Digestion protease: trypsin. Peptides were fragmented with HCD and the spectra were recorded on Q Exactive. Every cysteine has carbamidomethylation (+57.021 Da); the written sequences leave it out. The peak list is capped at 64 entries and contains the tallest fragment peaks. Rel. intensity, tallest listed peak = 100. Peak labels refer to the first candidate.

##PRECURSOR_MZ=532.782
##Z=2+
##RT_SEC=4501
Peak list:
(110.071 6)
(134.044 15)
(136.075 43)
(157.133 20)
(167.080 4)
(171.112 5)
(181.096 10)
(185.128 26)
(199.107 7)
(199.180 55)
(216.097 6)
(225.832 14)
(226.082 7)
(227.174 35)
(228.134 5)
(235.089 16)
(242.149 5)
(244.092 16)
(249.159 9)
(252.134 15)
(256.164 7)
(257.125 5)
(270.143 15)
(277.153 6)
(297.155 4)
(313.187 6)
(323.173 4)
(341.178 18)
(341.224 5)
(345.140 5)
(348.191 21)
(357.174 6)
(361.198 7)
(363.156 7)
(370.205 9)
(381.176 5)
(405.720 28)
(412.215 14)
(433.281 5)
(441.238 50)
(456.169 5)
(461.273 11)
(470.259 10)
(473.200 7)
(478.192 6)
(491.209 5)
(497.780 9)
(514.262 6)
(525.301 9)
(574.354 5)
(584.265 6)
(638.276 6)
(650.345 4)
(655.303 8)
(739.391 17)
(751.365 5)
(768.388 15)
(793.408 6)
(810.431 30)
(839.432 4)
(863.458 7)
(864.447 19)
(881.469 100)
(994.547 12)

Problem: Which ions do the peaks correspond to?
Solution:
mz,ion
134.044,y1 +D
235.089,y2 +T
363.156,y3 +Q
491.209,y4 +Q
185.128,b2 +LA
348.191,b3 +Y
461.273,b4 +L
574.354,b5 +L
345.140,y3-H2O
473.200,y4-H2O
157.133,a2
433.281,a4
370.205,internal LQQ
136.075,Y immonium

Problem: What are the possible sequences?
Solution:
1. LAYLLQQTD: 99%

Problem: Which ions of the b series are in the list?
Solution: b2, b3, b4 and b5.